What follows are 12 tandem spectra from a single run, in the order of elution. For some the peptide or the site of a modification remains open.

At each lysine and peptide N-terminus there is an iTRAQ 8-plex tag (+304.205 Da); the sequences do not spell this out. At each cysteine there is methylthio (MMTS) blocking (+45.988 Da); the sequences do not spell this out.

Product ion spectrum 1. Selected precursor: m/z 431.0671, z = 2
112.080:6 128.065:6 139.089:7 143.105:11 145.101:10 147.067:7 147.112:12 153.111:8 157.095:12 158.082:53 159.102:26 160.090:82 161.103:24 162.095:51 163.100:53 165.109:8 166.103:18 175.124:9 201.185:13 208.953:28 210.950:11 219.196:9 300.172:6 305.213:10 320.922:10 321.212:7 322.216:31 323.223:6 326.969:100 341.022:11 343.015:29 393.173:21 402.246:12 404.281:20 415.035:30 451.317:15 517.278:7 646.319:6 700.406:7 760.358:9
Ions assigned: nothing assigned
Suggested sequence: not identified

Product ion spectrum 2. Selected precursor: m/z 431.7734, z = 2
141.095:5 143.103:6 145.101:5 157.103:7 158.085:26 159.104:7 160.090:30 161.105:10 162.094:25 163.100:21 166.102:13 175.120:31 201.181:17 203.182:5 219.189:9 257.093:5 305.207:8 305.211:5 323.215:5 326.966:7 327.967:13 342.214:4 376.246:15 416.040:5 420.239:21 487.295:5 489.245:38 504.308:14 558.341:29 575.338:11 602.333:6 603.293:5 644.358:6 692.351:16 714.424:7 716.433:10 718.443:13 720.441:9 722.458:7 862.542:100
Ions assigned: nothing assigned
Suggested sequence: unidentified

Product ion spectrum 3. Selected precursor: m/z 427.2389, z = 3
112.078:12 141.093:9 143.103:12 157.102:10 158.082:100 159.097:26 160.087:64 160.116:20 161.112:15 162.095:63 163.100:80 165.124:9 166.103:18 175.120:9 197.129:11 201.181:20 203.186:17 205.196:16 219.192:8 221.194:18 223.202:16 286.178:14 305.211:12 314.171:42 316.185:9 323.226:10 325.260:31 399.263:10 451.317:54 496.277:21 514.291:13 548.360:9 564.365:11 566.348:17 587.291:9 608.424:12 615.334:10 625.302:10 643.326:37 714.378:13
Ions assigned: nothing assigned
Suggested sequence: no peptide assigned

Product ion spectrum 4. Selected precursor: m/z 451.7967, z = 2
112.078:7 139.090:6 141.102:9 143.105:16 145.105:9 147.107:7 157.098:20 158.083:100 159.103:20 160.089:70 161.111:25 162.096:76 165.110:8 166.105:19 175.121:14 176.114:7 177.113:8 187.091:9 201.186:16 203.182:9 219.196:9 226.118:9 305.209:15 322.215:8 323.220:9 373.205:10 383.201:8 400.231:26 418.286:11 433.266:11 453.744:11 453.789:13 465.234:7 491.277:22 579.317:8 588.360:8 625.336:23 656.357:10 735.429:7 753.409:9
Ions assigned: nothing assigned
Suggested sequence: not identified

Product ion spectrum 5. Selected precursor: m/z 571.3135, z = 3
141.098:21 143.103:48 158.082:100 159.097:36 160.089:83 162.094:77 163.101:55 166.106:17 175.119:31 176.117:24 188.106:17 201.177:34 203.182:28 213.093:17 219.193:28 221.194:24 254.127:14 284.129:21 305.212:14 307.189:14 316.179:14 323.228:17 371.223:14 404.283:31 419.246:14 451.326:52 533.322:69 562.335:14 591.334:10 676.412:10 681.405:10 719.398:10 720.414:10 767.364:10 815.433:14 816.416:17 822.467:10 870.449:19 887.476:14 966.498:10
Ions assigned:
- whole tag, 305.21
- b1, 404.28
- y1, 451.33
- b2, 533.32
- y3, 681.41
- y4-H2O, 720.41
- b6, 887.48
Suggested sequence: VEPADASGTEK
Assignment confidence: likely
Also possible: n/a

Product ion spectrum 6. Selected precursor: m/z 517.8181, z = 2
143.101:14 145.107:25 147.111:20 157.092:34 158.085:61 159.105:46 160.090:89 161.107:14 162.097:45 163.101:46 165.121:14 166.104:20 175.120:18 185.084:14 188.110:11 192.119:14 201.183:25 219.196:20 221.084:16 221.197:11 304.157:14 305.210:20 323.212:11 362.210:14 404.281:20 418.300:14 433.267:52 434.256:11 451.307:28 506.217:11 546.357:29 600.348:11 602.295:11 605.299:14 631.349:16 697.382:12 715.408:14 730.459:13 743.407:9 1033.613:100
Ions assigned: nothing assigned
Suggested sequence: no confident match

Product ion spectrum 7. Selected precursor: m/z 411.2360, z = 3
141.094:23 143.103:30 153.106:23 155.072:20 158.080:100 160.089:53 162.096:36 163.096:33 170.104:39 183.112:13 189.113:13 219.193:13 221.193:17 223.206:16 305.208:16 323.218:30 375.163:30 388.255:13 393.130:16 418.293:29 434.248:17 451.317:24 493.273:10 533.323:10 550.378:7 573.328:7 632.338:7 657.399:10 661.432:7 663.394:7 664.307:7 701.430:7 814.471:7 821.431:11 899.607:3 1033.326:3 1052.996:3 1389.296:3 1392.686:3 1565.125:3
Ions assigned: nothing assigned
Suggested sequence: unidentified

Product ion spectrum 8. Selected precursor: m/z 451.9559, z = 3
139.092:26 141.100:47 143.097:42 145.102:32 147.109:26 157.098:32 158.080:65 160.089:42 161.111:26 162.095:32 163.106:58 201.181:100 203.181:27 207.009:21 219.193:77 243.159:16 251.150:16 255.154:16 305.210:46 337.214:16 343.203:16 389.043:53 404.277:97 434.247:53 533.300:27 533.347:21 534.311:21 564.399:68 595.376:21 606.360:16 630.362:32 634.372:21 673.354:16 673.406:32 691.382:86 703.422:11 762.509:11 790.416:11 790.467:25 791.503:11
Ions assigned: nothing assigned
Suggested sequence: no confident match

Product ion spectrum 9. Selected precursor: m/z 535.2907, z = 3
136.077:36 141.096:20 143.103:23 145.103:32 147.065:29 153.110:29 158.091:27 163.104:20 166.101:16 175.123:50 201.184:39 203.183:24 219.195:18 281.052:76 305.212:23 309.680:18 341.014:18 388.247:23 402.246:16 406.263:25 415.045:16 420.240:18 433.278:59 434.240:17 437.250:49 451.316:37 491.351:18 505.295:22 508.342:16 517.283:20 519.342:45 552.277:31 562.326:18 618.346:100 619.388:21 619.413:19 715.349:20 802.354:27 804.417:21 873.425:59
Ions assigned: nothing assigned
Suggested sequence: unknown

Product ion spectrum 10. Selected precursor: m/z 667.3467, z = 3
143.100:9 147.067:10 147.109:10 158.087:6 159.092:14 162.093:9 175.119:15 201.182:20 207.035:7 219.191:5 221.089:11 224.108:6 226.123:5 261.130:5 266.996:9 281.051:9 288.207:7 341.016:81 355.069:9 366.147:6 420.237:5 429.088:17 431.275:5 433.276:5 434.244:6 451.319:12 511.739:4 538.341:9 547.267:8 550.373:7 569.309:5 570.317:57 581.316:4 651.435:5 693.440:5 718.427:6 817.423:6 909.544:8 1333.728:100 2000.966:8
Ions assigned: nothing assigned
Suggested sequence: unassigned

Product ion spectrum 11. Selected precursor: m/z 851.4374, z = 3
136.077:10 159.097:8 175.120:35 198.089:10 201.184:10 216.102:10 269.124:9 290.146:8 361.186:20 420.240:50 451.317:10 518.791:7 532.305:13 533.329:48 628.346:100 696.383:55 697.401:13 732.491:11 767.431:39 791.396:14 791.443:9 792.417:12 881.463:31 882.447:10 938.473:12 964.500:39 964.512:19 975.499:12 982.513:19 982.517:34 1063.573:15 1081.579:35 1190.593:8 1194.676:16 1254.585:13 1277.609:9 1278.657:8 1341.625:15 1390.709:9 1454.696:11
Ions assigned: nothing assigned
Suggested sequence: unidentified

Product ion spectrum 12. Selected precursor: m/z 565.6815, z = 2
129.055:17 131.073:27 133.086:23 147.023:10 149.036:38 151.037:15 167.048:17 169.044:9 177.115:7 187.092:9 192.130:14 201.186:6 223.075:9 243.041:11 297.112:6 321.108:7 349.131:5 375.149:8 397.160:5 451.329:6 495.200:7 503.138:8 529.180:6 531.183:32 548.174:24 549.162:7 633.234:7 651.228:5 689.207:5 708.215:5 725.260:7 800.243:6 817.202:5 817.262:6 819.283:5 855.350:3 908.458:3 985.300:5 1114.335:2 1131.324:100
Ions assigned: nothing assigned
Suggested sequence: no peptide assigned

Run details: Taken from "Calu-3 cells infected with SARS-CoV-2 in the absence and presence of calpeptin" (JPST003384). Source organism: Homo sapiens. Recorded for this sample: strain: Calu-3; material: cells. Peptides were generated by digestion with trypsin. The experiment used TripleTOF 5600 as its mass spectrometer.